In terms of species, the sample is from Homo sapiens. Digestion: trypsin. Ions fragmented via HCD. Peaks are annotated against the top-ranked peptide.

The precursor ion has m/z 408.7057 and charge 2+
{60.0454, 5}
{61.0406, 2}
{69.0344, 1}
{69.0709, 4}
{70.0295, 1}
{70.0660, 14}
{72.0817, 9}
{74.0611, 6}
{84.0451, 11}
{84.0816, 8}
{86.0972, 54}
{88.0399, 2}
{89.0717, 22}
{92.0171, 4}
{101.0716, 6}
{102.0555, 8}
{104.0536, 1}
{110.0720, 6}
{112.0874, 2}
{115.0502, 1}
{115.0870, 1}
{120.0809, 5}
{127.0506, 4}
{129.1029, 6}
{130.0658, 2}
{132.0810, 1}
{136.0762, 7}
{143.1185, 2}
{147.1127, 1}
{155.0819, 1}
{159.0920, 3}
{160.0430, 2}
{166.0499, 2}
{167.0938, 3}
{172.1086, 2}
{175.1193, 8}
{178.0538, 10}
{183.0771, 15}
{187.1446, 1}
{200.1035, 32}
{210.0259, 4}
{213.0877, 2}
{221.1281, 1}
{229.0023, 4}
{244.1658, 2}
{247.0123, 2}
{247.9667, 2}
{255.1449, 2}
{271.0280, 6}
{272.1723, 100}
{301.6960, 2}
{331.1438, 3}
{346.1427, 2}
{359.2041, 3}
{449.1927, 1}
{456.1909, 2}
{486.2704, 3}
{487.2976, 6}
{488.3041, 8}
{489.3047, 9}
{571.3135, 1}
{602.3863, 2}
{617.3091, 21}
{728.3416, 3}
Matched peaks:
y1 +R 175.1193
y2 +P 272.1723
y4 +VD 486.2704
y5 +M 617.3091
b2 +AQ 200.1035
b3 +M 331.1438
y2-NH3 255.1449
y6-NH3 728.3416
b2-NH3 183.0771
a2 172.1086
internal DP 213.0877
internal MVD 346.1427
immonium P 70.0660
immonium V 72.0817
immonium Q-NH3 84.0451
immonium D 88.0399
immonium Q 101.0716
immonium M 104.0536
immonium R-NH3 112.0874
Candidates, best first:
#1 AQMVDPR (0.75)
Neutral mass: 815.397 Da